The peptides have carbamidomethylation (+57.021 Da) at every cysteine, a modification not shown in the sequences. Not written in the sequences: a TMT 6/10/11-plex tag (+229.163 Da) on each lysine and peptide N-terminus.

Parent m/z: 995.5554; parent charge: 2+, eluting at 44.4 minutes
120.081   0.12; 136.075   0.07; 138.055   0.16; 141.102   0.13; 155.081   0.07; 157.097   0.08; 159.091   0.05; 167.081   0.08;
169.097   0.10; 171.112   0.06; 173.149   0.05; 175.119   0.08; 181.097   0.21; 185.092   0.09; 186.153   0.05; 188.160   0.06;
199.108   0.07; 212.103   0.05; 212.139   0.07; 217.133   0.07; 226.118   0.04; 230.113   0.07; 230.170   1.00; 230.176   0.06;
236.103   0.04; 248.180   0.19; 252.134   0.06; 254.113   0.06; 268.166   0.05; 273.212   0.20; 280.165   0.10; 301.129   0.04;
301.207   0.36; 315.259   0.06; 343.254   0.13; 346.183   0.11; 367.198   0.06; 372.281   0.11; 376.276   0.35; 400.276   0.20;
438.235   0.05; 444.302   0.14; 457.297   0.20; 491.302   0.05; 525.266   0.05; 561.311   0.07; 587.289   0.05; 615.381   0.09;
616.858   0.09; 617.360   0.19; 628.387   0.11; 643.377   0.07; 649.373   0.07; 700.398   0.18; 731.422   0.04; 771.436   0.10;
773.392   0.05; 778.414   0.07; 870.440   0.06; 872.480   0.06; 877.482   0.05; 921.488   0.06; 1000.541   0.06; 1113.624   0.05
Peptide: AVGWGATQLVESADK
Posterior probability: 99%
Could also be: nothing close
Molecular formula: C83[13C]8H146N20[15N]2O27
Calculated monoisotopic mass: 1989.0937 Da
Error: +1.3 ppm
Share of listed intensity explained: 49%
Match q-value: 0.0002
Source protein: Huntingtin-interacting protein 1-related protein (Hip1r, Q99PW9)
Protein positions: 889-903
Taxon: Rattus norvegicus
Observed mass: 1989.096 Da
Order not shown by the fragments: S12-A13
Ions assigned:
y1	376.276
y2	491.302
y4	649.373
y5	778.414
y6	877.482
b1	301.207
b2	400.276
b3	457.297
b4	643.377
b5	700.398
b6	771.436
b7	872.480
b8	1000.541
b9	1113.624
a1	273.212
a2	372.281
a4	615.381
internal GAT-H2O	212.103
internal GAT	230.113
internal GWG	301.129
Imm-W	159.091
tag ion	230.170

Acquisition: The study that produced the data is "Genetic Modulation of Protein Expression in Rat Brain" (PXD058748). Origin (species): Rattus norvegicus. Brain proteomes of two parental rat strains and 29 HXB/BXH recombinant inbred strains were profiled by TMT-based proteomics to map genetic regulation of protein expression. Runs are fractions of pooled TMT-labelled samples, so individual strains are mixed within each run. Sample conditions: material: whole brain. Protease: trypsin. The measurements used Orbitrap Fusion as the mass spectrometer and HCD for fragmentation.